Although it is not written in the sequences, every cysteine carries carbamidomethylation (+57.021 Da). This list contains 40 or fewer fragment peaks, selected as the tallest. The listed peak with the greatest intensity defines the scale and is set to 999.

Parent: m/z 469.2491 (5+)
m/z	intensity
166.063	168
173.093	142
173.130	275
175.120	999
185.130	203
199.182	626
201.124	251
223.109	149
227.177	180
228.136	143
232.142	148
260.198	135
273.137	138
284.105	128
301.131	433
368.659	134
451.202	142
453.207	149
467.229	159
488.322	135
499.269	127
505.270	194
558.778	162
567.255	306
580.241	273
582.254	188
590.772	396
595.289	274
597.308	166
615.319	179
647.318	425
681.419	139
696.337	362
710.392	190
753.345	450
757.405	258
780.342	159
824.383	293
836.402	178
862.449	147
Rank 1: LYHSTQVSVRPLQHTQYER
How sure: 90%
Modified residues: none
Theoretical neutral mass: 2341.1927 Da
Intensity explained: 25%
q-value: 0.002
Protein's organism: Bombyx mori
Peak annotations: y1 175.120, y5 696.337, y4 595.289, y12^2+ 757.405, y12^3+ 505.270, y3 467.229, y14-NH3^2+ 862.449

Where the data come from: The sample comes from Bombyx mori. The sample: material: whole animal; time: egg, freshly laid (white); stage: egg. Digested with trypsin. Fragmentation: HCD; instrument: Orbitrap Exploris 480.